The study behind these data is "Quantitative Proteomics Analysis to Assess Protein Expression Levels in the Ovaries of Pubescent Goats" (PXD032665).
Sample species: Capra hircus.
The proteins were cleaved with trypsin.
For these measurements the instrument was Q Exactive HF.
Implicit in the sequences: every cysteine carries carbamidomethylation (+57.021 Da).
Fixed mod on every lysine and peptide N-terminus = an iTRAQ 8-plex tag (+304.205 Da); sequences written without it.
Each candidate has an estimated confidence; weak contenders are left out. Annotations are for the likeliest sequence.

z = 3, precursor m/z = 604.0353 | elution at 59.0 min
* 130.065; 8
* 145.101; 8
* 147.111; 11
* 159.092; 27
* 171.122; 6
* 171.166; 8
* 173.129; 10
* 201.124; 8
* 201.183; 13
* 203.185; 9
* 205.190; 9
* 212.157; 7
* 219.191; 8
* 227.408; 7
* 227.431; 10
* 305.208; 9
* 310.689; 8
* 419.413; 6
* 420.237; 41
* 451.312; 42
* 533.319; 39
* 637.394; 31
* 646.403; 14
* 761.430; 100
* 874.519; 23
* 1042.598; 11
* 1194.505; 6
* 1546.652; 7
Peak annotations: 451.312 y1, 637.394 y2, 420.237 b1, 533.319 b2, 646.403 b3, 761.430 b4, 874.519 b5, 310.689 y2-NH3^2, 1042.598 b7-H2O, 173.129 int. SL-CO, 201.124 int. SL, 159.092 immonium W, 305.208 tag ion
Rank 1: DLIDLVSLWK (near certain, 99%)
Modifications: only the fixed ones
Theoretical neutral mass: 1809.0861 Da
Backbone bonds with an ion: 7 of 9
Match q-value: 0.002
Measured neutral mass: 1809.084 Da